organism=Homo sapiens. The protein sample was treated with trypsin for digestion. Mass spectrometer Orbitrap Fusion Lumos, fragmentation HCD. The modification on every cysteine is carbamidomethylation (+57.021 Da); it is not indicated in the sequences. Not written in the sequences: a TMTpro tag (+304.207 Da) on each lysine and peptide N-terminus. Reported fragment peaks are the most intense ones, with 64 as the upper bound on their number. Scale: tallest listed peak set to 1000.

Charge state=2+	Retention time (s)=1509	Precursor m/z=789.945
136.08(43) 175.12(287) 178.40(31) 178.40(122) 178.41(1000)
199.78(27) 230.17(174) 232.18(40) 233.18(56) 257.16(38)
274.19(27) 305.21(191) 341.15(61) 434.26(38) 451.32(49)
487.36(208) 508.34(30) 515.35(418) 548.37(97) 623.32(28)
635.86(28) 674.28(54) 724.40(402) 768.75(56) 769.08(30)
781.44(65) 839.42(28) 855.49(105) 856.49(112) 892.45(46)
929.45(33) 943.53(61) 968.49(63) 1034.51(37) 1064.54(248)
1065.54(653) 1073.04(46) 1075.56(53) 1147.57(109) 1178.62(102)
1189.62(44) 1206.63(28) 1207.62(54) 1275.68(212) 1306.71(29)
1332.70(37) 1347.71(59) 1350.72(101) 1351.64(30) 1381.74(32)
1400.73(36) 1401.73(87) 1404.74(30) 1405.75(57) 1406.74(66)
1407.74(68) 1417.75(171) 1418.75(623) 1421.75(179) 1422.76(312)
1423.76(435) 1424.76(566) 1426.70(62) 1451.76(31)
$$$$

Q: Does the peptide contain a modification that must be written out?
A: No reportable modification.

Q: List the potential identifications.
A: PLPQDSYTVVR - confident

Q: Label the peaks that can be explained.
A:
  136.08 imm. Y
  175.12 y1
  257.16 y2-NH3
  274.19 y2
  305.21 whole tag
  341.15 internal PQD
  487.36 a2
  515.35 b2
  724.40 y6
  839.42 y7
  855.49 b5
  856.49 b5 13C
  1064.54 y9
  1206.63 b8

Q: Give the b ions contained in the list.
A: b2, b5 and b8.

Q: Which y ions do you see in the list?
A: y1, y2, y6, y7 and y9.

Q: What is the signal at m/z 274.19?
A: At m/z 274.19: y2, corresponding to the last 2 residues (VR), charge 1+.

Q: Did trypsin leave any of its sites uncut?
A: The peptide contains none.